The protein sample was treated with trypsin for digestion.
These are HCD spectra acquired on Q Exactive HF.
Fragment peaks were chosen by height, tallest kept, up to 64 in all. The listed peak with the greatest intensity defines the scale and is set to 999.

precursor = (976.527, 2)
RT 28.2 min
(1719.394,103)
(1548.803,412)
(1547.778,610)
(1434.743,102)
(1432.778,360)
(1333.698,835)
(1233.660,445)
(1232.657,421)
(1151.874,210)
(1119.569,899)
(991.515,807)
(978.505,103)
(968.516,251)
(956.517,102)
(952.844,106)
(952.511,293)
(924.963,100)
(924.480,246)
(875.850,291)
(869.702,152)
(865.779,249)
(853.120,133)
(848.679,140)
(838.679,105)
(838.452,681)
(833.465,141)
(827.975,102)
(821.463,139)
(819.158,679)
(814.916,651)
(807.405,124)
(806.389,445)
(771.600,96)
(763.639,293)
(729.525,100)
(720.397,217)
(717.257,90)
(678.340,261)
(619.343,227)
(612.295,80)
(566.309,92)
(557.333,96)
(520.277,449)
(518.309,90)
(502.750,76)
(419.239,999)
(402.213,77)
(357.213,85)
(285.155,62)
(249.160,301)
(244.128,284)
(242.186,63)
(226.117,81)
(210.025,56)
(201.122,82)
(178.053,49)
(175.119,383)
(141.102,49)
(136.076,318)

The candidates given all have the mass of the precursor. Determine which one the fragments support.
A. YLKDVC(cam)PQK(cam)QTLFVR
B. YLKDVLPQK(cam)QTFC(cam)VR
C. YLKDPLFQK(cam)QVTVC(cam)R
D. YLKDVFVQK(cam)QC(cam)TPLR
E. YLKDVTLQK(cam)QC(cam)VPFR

E fits best. The number of matched b and y ions is 8 for A, 7 for B, 5 for C, 7 for D and 15 for E.

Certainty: probable, 90%
Interpreted peaks: 136.08 = imm. Y; 175.12 = y1; 201.12 = int(VT); 242.19 = int(LK); 244.13 = int(KD); 249.16 = a2; 357.21 = int(LKD); 402.21 = y3-NH3; 419.24 = y3; 518.31 = y4; 520.28 = b4; 619.34 = b5; 678.34 = y5; 720.40 = b6; 806.39 = y6; 838.45 = y13 2+; 991.52 = y7; 1119.57 = y8; 1232.66 = y9; 1233.66 = y9 isotope; 1333.70 = y10; 1432.78 = y11; 1434.74 = b11